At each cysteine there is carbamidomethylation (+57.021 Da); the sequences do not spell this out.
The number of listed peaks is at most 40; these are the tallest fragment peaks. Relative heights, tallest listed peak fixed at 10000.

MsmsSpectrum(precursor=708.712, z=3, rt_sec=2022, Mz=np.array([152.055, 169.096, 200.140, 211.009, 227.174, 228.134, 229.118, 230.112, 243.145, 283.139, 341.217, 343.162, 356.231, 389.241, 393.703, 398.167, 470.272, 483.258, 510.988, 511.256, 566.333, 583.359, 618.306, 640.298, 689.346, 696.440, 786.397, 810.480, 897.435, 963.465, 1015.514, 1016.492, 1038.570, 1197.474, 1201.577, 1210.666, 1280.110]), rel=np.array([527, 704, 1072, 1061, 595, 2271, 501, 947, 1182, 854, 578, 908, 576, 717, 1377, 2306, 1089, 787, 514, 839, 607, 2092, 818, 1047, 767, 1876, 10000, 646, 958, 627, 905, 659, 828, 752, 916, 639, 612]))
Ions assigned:
389.24,y3
618.31,y5
689.35,y6
786.40,y7
393.70,y7^2
1015.51,y9
1201.58,y11
243.15,b2
470.27,b4
583.36,b5
696.44,b6
810.48,b7
1210.67,b11
897.44,y8-NH3
566.33,b5-NH3
169.10,PA internal
200.14,NL-CO internal
227.17,LL internal
228.13,NL internal
229.12,LD internal
230.11,TQ internal
283.14,PAN internal
341.22,NLL internal
343.16,NLD internal
356.23,KNL internal
398.17,PAND internal
640.30,PANDLE internal
What it could be:
1) NKNLLINLDATQPANDLEK (prob. 99%)
Modified residues: none
Formula: C91H154N26O32
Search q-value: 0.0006
Measured neutral mass: 2123.114 Da

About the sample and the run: The study asks how the CCCH zinc finger protein MD3 controls male gametocyte development in Plasmodium falciparum. Proximity labelling (BioID) of MD3 in gametocytes, followed by mass spectrometry of the biotinylated proteins, was used to map its interaction network. Protease for the digest: trypsin. Fragmentation technique: HCD.